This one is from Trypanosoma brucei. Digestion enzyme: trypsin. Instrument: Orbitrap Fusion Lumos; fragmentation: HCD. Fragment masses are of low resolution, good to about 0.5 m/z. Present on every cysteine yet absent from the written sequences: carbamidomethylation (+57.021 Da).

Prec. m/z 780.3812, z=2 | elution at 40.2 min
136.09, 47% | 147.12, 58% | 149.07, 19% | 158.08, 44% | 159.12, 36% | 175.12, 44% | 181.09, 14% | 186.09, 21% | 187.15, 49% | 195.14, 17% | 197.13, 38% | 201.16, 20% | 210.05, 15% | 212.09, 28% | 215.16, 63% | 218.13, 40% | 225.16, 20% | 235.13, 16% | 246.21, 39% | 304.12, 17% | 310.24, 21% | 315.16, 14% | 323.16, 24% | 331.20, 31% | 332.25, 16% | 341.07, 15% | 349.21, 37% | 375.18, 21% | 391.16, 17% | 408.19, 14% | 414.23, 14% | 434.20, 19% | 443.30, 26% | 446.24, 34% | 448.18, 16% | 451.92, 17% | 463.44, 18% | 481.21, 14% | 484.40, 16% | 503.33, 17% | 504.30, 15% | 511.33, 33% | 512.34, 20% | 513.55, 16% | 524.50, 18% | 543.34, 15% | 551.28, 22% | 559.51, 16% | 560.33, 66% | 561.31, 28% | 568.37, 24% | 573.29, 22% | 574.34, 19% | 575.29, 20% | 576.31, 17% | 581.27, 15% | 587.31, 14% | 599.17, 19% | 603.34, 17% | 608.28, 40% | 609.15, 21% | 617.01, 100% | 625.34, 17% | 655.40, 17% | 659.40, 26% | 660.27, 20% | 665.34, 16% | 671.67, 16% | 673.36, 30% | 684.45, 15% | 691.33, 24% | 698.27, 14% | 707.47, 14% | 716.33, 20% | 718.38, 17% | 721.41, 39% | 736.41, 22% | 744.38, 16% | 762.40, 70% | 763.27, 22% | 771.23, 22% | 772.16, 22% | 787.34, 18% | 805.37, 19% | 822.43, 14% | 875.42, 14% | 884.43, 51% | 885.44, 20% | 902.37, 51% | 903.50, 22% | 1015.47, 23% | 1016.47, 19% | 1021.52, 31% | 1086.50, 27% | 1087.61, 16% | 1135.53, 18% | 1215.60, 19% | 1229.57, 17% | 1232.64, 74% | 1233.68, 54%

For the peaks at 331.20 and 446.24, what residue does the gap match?
Spacing 115.04 -> aspartate (D), residue mass 115.03.

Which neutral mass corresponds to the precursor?
That works out to 1558.748 Da: (m/z − 1.00728) × 2.

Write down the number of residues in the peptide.
13 amino acid residues.

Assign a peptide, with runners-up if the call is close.
LTIPNHYCDDLAK
Conf.: very high

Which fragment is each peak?
| m/z | ion |
|---|---|
| 147.12 | y1 +K |
| 218.13 | y2 +A |
| 331.20 | y3 +L |
| 446.24 | y4 +D |
| 561.31 | y5 +D |
| 721.41 | y6 +C |
| 884.43 | y7 +Y |
| 1021.52 | y8 +H |
| 1135.53 | y9 +N |
| 568.37 | y9(2+) |
| 1232.64 | y10 +P |
| 617.01 | y10(2+) |
| 673.36 | y11(2+) +I |
| 215.16 | b2 +LT |
| 1229.57 | b10 |
| 201.16 | y2-17 |
| 543.34 | y5-18 |
| 197.13 | b2-18 |
| 310.24 | b3-18 |
| 659.40 | b6-17 |
| 822.43 | b7-17 |
| 187.15 | a2 |
| 511.33 | y8(2+) or a5 |
| 136.09 | imm Y |
| 885.44 | y7 M+1 |
| 1233.68 | y10 M+1 |

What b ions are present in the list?
b2 and b10.

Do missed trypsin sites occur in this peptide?
No site was missed.

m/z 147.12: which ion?
The peak at m/z 147.12 is the ion y1, which here means the last residue (K), charge 1+.